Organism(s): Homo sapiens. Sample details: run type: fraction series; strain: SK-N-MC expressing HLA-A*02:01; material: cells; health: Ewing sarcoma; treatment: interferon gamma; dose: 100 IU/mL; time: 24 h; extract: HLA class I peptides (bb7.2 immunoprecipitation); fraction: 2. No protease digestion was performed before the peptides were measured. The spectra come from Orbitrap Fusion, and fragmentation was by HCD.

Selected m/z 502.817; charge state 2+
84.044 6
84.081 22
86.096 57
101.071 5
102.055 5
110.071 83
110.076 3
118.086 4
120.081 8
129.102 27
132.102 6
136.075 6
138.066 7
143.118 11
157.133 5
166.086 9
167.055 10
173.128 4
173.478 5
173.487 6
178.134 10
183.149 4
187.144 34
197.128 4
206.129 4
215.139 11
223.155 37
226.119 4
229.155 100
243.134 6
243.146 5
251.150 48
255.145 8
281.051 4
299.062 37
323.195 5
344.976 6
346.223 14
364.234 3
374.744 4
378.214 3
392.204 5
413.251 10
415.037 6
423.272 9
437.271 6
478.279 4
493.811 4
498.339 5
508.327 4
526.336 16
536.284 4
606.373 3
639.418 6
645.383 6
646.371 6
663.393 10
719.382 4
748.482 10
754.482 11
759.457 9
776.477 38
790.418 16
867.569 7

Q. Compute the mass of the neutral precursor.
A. 1003.619 Da, found by subtracting 1.00728 from the m/z and multiplying the difference by 2.

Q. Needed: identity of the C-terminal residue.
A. Residue: leucine or isoleucine (L/I).

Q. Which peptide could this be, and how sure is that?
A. {"HLLNKGLPL": "99%"}

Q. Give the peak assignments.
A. 84.081: imm(K-NH3) | 86.096: imm(L/I) | 110.071: imm(H) | 132.102: y1 | 223.155: a2 | 229.155: y2 | 243.146: int NK | 251.150: b2 | 323.195: b6-H2O²⁺ | 346.223: b3-H2O | 364.234: b3 | 413.251: int LNKG | 437.271: b8²⁺ | 478.279: b4 | 493.811: precursor-H2O²⁺ | 606.373: b5 | 645.383: b6-H2O | 646.371: b6-NH3 | 663.393: b6 | 748.482: a7 | 754.482: y7 | 759.457: b7-NH3 | 776.477: b7 | 867.569: y8

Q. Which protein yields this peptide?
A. C-terminal-binding protein 1 (CTBP1, Q13363), residues 5 to 13.

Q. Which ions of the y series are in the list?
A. y1, y2, y7 and y8.

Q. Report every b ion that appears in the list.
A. b2, b3, b4, b5, b6, b7 and b8.